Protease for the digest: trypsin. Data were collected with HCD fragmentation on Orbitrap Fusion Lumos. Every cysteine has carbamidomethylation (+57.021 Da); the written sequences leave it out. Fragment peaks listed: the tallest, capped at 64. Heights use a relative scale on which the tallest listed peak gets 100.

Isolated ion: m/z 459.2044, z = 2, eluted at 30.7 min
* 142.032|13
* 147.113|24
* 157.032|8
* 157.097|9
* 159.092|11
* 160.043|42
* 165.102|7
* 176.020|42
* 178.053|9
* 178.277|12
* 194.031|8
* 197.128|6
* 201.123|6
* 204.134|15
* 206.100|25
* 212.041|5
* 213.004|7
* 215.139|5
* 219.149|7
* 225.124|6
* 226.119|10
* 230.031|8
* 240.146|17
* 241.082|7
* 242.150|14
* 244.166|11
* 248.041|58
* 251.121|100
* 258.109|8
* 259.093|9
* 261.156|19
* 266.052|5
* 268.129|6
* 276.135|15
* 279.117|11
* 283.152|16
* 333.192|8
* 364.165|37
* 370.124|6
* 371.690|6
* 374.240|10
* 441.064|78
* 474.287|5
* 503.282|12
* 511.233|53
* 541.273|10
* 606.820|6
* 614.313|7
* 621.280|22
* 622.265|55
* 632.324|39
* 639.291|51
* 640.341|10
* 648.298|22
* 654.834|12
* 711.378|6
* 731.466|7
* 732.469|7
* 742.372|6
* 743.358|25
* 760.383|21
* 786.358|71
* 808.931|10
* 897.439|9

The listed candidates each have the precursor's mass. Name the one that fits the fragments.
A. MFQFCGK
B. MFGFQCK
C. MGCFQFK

A fits best. Matched b and y fragment ions: 7 for A, 4 for B and 2 for C.

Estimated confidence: very strong
Annotated peaks:
251.121 a2
786.358 y6
622.265 y5-NH3
511.233 y4
639.291 y5
364.165 y3
147.113 y1
204.134 y2
279.117 b2